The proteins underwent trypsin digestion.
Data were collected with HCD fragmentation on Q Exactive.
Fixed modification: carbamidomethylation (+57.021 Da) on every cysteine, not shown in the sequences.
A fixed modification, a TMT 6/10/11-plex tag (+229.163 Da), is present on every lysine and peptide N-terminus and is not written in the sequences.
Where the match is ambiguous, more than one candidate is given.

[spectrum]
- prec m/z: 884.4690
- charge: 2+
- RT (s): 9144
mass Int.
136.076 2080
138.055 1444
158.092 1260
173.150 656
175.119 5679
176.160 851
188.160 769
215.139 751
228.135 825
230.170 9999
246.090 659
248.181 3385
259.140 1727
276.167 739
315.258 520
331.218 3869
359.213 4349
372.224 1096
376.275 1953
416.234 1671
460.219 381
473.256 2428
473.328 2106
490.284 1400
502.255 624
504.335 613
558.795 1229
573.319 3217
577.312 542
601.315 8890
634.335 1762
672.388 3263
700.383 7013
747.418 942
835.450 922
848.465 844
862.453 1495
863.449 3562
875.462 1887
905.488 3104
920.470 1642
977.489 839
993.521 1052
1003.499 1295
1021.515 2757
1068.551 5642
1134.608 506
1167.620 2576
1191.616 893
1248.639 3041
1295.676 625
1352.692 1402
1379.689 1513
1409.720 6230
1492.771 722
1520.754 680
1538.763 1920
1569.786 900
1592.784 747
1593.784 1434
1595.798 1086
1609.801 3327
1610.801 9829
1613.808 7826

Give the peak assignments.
{"y1 +R": 175.119, "y2 +T": 276.167, "y5 +GML": 577.312, "y6 +G": 634.335, "y7 +L": 747.418, "y8 +T": 848.465, "y9 +G": 905.488, "y10 +Y": 1068.551, "y11 +V": 1167.620, "y12 +Q": 1295.676, "y13 +G": 1352.692, "y14 +G": 1409.720, "b1 +E": 359.213, "b2 +G": 416.234, "b3 +G": 473.256, "b4 +Q": 601.315, "b5 +V": 700.383, "b6 +Y": 863.449, "b7 +G": 920.470, "b8 +T": 1021.515, "b9 +L": 1134.608, "b10 +G": 1191.616, "b11 +G": 1248.639, "b12 +M": 1379.689, "b13 +L": 1492.771, "y1-NH3": 158.092, "y2-NH3": 259.140, "y3-NH3": 372.224, "b8-H2O": 1003.499, "a1": 331.218, "a4": 573.319, "a5": 672.388, "a6": 835.450, "a8": 993.521, "parent-H2O++": 875.462, "internal TL": 215.139, "internal QV": 228.135, "internal GGM": 246.090, "Imm-Y": 136.076, "cleaved tag": 230.170}

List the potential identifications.
1) EGGQVYGTLGGMLTR, firm

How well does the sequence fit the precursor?
The computed m/z is 884.4667; the error is therefore +2.6 ppm.

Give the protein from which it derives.
Proteasome subunit beta type-9 (PSMB9, P28065), residues 127 to 141.